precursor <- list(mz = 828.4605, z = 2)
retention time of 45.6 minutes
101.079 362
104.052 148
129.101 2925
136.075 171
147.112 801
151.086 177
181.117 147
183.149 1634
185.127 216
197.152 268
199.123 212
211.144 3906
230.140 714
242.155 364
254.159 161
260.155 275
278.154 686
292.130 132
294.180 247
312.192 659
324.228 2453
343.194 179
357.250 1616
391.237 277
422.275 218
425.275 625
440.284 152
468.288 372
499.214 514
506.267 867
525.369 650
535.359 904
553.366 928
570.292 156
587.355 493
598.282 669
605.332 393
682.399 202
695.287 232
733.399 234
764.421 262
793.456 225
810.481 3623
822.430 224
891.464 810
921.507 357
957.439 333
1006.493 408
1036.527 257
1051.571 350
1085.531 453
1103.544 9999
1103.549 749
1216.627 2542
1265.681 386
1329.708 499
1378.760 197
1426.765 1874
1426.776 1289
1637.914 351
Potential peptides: {"KTPLLPDSAQVN(+0.98)IMK": "45%", "KTPILPDSAQVN(+0.98)IMK": "45%"}
I/L variants: identical fragment masses.
Ion assignments for the leading candidate: 1103.544 is y10 | 211.144 is int PL | 129.101 is y1-H2O | 1216.627 is y11 | 324.228 is int PLL | 1426.765 is y13 | 183.149 is int PL-CO | 553.366 is b5 | 535.359 is b5-H2O | 506.267 is y4 | 891.464 is y8 | 147.112 is y1 | 278.154 is y2 | 598.282 is int PDSAQV | 312.192 is int TPL | 425.275 is int TPLL | 499.214 is int PDSAQ | 1329.708 is y12 | 1085.531 is y10-H2O | 1006.493 is y9 | 605.332 is y5 | 1265.681 is b12 | 1051.571 is b10 | 391.237 is y3 | 764.421 is y14^2 | 294.180 is int TPL-H2O | 733.399 is y6 | 422.275 is b4-H2O | 1378.760 is b13 | 440.284 is b4 | 104.052 is imm(M)

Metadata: The sample comes from Acipenser baerii. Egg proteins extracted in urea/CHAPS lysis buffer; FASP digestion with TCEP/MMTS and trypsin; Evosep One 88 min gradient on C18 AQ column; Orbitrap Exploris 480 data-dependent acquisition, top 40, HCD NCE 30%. The protease here was trypsin. The mass spectrometer was Orbitrap Exploris 480.